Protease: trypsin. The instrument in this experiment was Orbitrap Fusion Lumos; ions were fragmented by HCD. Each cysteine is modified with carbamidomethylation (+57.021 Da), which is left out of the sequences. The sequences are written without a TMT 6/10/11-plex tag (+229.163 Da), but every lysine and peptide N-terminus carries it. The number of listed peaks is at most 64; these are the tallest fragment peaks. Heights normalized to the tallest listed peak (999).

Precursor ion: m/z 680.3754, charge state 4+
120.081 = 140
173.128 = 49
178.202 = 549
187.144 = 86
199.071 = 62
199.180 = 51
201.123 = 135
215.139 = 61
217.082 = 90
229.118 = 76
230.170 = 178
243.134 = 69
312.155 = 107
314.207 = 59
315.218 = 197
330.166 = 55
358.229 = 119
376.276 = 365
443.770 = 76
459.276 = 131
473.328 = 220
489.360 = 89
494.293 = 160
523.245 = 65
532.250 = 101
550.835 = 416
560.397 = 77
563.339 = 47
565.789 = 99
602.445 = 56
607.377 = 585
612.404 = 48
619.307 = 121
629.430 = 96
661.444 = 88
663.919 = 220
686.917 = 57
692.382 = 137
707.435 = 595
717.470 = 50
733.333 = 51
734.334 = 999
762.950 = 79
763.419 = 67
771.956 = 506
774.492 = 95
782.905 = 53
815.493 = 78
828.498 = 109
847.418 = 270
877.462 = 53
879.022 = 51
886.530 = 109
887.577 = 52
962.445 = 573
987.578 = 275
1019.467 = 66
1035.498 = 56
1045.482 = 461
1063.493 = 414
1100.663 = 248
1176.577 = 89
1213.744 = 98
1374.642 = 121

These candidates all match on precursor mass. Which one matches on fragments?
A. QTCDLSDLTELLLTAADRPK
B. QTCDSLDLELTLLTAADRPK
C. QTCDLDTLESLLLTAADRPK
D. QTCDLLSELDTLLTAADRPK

C; QTCDLDTLESLLLTAADRPK. The matched b and y ions number 19 for A, 17 for B, 26 for C and 20 for D.

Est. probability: 0.99
Fragment assignments:
b4	734.334
y11^2+	707.435
y9^2+	607.377
b6	962.445
y12^2+	771.956
b7-H2O	1045.482
y8^2+	550.835
b7	1063.493
y1	376.276
y7	987.578
b5	847.418
y8	1100.663
y2	473.328
y10^2+	663.919
y3^2+	315.218
whole tag	230.170
y7^2+	494.293
internal SL	201.123
b2	459.276
b3	619.307
b10-H2O	1374.642
b1	358.229
y13^2+	828.498
y6	886.530
internal LDT-H2O	312.155
y9	1213.744
y3	629.430
internal DT	217.082
b8	1176.577
internal TL-CO	187.144
y12-H2O^2+	762.950
y5	815.493
internal DL	229.118
y6^2+	443.770
internal LE	243.134
internal DT-H2O	199.071
internal TL	215.139
internal SLL	314.207
a7	1035.498
internal LDT	330.166
y14^2+	879.022
internal SL-CO	173.128
y3-NH3	612.404